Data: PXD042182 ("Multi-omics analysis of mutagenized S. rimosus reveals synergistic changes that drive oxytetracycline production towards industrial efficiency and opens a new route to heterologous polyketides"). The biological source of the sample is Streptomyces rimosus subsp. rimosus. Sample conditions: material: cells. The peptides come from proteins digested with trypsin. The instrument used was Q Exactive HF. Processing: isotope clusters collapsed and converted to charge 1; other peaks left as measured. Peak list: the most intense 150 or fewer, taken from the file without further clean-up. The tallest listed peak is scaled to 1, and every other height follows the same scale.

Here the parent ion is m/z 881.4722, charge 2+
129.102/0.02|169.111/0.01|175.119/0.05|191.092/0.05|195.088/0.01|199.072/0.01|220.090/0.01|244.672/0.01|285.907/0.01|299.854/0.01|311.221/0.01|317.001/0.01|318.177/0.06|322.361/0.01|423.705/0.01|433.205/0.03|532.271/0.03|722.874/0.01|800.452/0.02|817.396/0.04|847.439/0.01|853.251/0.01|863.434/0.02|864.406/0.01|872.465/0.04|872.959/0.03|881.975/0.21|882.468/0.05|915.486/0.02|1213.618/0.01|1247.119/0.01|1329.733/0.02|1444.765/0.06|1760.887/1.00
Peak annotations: 318.177: y4, 433.205: y5 +D, 532.271: y6 +V, 847.439: y9 +TTI, 800.452: b7, 915.486: b8 +D, 1329.733: b12, 1444.765: b13 +D, 722.874: b13²⁺, 129.102: y1-H2O, 1213.618: b11-NH3, 872.465: parent-H2O²⁺
Proposed sequence: RVTVTKDDTTIVDGGGK
Match probability: 0.90
Modified residues: none | Calculated mass: 1760.9268 Da | Precursor error: +1.7 ppm | Intensity explained: 18% | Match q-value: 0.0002 | From protein: Chaperonin GroEL (groL2, A0ABY3Z609) | Residues: 322-338 | Organism: Streptomyces rimosus